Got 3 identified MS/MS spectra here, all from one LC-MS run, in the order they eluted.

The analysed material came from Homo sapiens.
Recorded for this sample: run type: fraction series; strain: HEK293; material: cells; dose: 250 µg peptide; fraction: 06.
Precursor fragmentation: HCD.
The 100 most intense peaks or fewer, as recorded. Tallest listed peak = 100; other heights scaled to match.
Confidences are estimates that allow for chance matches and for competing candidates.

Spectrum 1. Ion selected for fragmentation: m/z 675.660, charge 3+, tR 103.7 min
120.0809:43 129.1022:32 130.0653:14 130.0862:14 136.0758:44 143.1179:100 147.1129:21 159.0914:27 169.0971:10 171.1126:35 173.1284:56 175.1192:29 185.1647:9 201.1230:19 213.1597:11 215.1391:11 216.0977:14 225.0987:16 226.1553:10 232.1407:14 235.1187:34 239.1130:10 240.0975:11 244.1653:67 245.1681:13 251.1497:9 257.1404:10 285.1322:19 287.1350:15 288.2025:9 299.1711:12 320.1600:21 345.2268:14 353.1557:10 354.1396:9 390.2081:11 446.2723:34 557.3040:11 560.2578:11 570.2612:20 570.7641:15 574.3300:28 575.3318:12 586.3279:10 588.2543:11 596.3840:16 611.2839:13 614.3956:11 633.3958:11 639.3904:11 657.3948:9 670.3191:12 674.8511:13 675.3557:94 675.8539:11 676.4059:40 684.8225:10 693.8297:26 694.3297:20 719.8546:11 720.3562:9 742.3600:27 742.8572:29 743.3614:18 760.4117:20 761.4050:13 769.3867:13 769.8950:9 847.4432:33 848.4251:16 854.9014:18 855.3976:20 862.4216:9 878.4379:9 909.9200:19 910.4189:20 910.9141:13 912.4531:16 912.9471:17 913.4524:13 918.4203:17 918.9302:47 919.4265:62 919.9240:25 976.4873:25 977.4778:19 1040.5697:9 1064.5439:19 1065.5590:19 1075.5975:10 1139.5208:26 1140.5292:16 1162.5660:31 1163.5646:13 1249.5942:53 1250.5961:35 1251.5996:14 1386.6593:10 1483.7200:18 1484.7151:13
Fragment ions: 175.1192 [y1] | 232.1407 [y2] | 345.2268 [y3] | 446.2723 [y4] | 574.3300 [y5] | 760.4117 [y6] | 847.4432 [y7] | 976.4873 [y8] | 1162.5660 [y9] | 1249.5942 [y10] | 1386.6593 [y11] | 693.8297 [y11++] | 1483.7200 [y12] | 742.3600 [y12++] | 171.1126 [b2] | 299.1711 [b3] | 862.4216 [b8] | 557.3040 [y5-NH3] | 684.8225 [y11-H2O++] | 854.9014 [y14-NH3++] | 918.9302 [y15-NH3++] | 143.1179 [a2] | 159.0914 [immonium W] | 575.3318 [y5 isotope] | 694.3297 [y11++ isotope] | 742.8572 [y12++ isotope] | 743.3614 [y12++ 2nd isotope] | 855.3976 [y14-NH3++ isotope] | 919.4265 [y15-NH3++ isotope] | 919.9240 [y15-NH3++ 2nd isotope] | 1163.5646 [y9 isotope] | 1250.5961 [y10 isotope] | 1251.5996 [y10 2nd isotope] | 1484.7151 [y12 isotope]
Sequences that fit: {"AVQQNPHSWESWQTLGR with an M+1 precursor": 0.90}
Modifications: none
Intensity explained: 43%
Backbone bonds with an ion: 14 of 16
Protein match: Tetratricopeptide repeat protein 33 (TTC33, Q6PID6)

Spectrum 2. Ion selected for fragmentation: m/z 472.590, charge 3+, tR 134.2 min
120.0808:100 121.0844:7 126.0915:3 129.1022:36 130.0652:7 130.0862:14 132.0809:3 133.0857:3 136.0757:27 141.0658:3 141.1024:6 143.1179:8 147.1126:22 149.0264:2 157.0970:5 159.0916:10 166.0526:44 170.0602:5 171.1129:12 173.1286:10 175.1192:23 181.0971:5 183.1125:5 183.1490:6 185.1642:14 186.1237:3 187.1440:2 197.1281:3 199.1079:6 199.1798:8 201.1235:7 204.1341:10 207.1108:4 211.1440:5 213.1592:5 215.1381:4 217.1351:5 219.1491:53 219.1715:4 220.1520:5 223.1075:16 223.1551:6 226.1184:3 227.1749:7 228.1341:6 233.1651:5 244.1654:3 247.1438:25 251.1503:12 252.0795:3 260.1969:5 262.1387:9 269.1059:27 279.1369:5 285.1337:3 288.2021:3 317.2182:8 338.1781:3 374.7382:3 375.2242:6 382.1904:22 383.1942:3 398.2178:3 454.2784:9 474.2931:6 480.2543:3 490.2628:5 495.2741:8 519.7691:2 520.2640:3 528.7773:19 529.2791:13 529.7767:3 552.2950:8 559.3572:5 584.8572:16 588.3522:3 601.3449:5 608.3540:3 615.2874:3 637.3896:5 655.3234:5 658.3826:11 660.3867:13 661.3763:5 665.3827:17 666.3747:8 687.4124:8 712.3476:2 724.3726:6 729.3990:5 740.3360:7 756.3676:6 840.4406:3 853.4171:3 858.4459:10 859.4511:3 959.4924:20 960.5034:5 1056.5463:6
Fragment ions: 147.1126 [y1] | 204.1341 [y2] | 317.2182 [y3] | 454.2784 [y4] | 601.3449 [y5] | 729.3990 [y6] | 858.4459 [y7] | 959.4924 [y8] | 480.2543 [y8++] | 1056.5463 [y9] | 528.7773 [y9++] | 247.1438 [b2] | 129.1022 [y1-H2O] | 130.0862 [y1-NH3] | 186.1237 [y2-H2O] | 840.4406 [y7-H2O] | 519.7691 [y9-H2O++] | 520.2640 [y9-NH3++] | 219.1491 [a2] | 398.2178 [internal FHL] | 740.3360 [internal PTEQFH] | 120.0808 [immonium F] | 121.0844 [immonium F isotope] | 220.1520 [a2 isotope] | 529.2791 [y9++ isotope] | 529.7767 [y9++ 2nd isotope] | 859.4511 [y7 isotope] | 960.5034 [y8 isotope]
Sequences that fit: {"FVLPTEQFHLGK": 0.90}
Modifications: none
Intensity explained: 42%
Backbone bonds with an ion: 10 of 11
Protein match: Probable ATP-dependent RNA helicase DDX56 (DDX56, Q9NY93)

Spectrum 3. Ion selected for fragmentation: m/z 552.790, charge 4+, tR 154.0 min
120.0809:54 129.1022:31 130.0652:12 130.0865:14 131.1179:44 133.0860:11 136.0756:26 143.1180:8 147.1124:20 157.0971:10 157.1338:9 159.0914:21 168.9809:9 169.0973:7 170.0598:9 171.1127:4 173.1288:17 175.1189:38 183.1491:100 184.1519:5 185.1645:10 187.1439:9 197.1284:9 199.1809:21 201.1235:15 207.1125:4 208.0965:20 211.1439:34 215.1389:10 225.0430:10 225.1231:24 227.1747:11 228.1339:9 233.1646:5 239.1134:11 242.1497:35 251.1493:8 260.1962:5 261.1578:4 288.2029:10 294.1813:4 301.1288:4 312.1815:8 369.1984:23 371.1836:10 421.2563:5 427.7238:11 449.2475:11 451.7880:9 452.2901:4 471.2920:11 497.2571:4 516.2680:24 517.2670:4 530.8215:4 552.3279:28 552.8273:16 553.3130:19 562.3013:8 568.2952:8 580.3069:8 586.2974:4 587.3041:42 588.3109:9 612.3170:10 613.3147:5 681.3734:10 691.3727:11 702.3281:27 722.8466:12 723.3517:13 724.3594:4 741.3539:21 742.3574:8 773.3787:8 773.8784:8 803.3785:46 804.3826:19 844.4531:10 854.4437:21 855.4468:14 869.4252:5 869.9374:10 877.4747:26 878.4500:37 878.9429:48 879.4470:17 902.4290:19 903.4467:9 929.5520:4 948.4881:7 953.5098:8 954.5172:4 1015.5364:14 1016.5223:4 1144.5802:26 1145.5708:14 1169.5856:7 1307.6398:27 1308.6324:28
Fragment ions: 175.1189 [y1] | 312.1815 [y2] | 369.1984 [y3] | 516.2680 [y4] | 587.3041 [y5] | 702.3281 [y6] | 803.3785 [y7] | 1015.5364 [y9] | 1144.5802 [y10] | 1307.6398 [y11] | 722.8466 [y12++] | 773.3787 [y13++] | 878.4500 [y15++] | 242.1497 [b2] | 948.4881 [b17++] | 869.4252 [y15-H2O++] | 869.9374 [y15-NH3++] | 225.1231 [b2-NH3] | 449.2475 [internal PLTH] | 612.3170 [internal PLTHY] | 741.3539 [internal PLTHYE] | 120.0809 [immonium F] | 136.0756 [immonium Y] | 517.2670 [y4 isotope] | 588.3109 [y5 isotope] | 613.3147 [internal PLTHY isotope] | 723.3517 [y12++ isotope] | 742.3574 [internal PLTHYE isotope] | 773.8784 [y13++ isotope] | 804.3826 [y7 isotope] | 1308.6324 [y11 isotope]
Sequences that fit: {"LQPLPLTHYELVTDAFGHR with an M+1 precursor": 0.85, "LQ[+0.9840]PLPLTHYELVTDAFGHR": 0.05}
Deamidation and a 13C precursor both add about 1 Da.
Modifications: none
Intensity explained: 40%
Backbone bonds with an ion: 14 of 18
Protein match: RNA-binding protein 15 (RBM15, Q96T37)